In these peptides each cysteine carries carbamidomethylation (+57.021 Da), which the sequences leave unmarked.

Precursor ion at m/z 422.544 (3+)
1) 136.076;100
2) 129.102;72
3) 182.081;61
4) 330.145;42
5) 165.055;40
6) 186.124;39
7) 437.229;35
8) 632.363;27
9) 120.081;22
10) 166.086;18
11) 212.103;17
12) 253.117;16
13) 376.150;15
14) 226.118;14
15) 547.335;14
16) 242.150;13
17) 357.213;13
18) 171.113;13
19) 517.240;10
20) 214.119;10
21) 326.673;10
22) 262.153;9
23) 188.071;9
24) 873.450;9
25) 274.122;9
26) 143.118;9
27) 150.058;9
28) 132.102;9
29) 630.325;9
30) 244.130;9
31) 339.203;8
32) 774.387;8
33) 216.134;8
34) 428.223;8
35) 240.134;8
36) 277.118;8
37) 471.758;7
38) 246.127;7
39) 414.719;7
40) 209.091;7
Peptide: DKLCKEVPNY
Certainty: near certain, 99%
Mods: only the fixed ones
Share of listed intensity explained: 39%
Bonds covered: 6 of 9
From protein: Small ribosomal subunit protein eS25 (RPS25, P62851)
Location: 56-65
Observed mass: 1264.610 Da
Fragment assignments: 136.076 -> Imm-Y, 182.081 -> y1, 216.134 -> a2, 226.118 -> b2-H2O, 244.130 -> b2, 339.203 -> b3-H2O, 357.213 -> b3, 376.150 -> y3-NH3, 428.223 -> b7-H2O++, 437.229 -> b7++, 517.240 -> b4, 774.387 -> b6, 873.450 -> b7

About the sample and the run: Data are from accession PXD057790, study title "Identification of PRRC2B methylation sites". Taxon: Homo sapiens. Sample details: strain: HEK 293T; extract: chymotrypsin digest. Digestion was done with chymotrypsin. Instrument: Q Exactive; fragmentation: HCD.